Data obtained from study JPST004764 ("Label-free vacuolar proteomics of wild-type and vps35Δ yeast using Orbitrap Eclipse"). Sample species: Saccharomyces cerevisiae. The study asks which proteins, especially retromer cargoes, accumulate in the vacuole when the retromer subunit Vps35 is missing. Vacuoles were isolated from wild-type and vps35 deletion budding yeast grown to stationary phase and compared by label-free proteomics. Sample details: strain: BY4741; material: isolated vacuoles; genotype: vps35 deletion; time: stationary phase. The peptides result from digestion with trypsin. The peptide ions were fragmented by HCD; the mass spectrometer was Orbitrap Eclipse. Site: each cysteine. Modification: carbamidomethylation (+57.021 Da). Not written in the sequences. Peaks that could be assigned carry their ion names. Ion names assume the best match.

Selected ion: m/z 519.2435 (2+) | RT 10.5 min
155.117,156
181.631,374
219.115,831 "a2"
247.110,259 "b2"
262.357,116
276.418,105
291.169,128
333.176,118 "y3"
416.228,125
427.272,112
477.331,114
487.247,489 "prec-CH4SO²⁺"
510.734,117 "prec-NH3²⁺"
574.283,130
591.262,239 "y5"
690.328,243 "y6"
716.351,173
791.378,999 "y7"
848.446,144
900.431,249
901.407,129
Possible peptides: {"M[Oxidation]VTVEEADK": 0.99}
Modified residues: oxidation on M1
Theoretical neutral mass: 1036.4747 Da
Error: -2.1 ppm
Intensity explained: 62%
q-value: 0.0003
Source protein: GPI transamidase component GPI16 (GPI16, P38875)
Residues: 575-583
Organism: Saccharomyces cerevisiae
Observed mass: 1036.472 Da